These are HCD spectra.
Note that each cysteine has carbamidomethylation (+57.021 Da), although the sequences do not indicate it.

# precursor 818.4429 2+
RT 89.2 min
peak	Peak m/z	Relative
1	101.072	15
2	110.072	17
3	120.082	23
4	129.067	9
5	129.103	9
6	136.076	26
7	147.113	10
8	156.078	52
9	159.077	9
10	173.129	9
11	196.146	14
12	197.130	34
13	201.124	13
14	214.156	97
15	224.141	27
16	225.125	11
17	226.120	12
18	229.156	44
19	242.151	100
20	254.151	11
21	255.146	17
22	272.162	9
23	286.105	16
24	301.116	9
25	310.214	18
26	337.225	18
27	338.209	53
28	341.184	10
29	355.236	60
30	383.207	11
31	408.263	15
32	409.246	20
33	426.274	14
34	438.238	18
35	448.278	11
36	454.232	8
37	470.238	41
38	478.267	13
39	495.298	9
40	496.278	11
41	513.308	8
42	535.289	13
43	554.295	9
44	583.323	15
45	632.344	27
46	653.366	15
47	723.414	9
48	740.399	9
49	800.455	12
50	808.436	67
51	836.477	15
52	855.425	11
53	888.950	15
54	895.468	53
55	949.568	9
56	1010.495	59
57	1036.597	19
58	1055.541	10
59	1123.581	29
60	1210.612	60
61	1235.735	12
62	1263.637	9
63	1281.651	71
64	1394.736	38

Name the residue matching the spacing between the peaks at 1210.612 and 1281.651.
Delta = 71.039; match: alanine (A) (residue mass 71.037).

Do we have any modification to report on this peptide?
No, none.

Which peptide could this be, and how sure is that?
1. QLIASLDSPQLSQVH (99%)

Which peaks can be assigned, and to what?
| m/z | ion |
|---|---|
| 242.151 | b2 |
| 214.156 | a2 |
| 1281.651 | y12 |
| 808.436 | y7 |
| 1210.612 | y11 |
| 355.236 | b3 |
| 1010.495 | y9 |
| 338.209 | b3-NH3 |
| 895.468 | y8 |
| 156.078 | y1 |
| 470.238 | y4 |
| 1394.736 | y13 |
| 1123.581 | y10 |
| 224.141 | b2-H2O |
| 409.246 | b4-NH3 |
| 337.225 | b3-H2O |
| 255.146 | y2 |
| 110.072 | Imm-H |
| 583.323 | y5 |
| 653.366 | internal PQLSQV |
| 101.072 | a1 |
| 408.263 | b4-H2O |
| 426.274 | b4 |
| 201.124 | internal SL |
| 226.120 | internal PQ |
| 496.278 | b5-NH3 |
| 225.125 | b2-NH3 |
| 254.151 | internal IAS-H2O |
| 383.207 | y3 |
| 495.298 | b5-H2O |
| 272.162 | internal IAS |
| 159.077 | internal AS |
| 173.129 | internal SL-CO |
| 1263.637 | y12-H2O |
| 723.414 | b7-H2O |
| 554.295 | internal PQLSQ |
| 513.308 | b5 |

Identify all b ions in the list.
b2, b3, b4 and b5.